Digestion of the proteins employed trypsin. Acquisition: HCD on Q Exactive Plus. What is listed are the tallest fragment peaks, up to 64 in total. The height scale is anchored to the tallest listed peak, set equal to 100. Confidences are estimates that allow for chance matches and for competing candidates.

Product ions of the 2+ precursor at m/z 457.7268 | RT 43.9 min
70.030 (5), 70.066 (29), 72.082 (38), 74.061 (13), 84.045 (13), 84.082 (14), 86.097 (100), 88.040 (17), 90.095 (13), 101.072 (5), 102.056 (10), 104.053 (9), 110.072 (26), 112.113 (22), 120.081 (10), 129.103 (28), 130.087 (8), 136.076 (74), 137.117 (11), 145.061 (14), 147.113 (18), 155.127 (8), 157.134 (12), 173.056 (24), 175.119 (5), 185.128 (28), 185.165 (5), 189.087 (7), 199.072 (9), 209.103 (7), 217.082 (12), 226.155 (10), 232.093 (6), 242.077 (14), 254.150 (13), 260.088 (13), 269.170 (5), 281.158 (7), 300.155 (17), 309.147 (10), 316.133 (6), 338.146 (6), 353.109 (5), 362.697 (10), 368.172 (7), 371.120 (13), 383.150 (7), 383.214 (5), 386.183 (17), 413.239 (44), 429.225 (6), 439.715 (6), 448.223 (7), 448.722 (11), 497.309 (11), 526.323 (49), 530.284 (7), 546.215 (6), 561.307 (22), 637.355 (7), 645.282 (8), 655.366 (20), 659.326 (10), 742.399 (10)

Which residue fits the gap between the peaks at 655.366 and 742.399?
Delta = 87.033; match: serine (S) (residue mass 87.032).

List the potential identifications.
#1 DGSELLDR[+10.0083]	confident, 99%

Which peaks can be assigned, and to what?
immonium E-H2O = 84.05 | immonium L/I = 86.10 | a1 = 88.04 | immonium E = 102.06 | a2 = 145.06 | b2 = 173.06 | y1 = 185.13 | a3 = 232.09 | b3-H2O = 242.08 | b3 = 260.09 | y2 = 300.16 | y6-H2O 2+ = 362.70 | b4-H2O = 371.12 | y3 = 413.24 | precursor-H2O 2+ = 448.72 | y4 = 526.32 | y5-H2O = 637.36 | y5 = 655.37 | y6 = 742.40

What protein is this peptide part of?
Protein VAC14 homolog (CG5608, Q8T989), residues 150 to 157; it is shared, with other genes numbering 1.

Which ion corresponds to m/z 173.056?
The ion at m/z 173.056 is b2, corresponding to the first 2 residues (DG), charge 1+.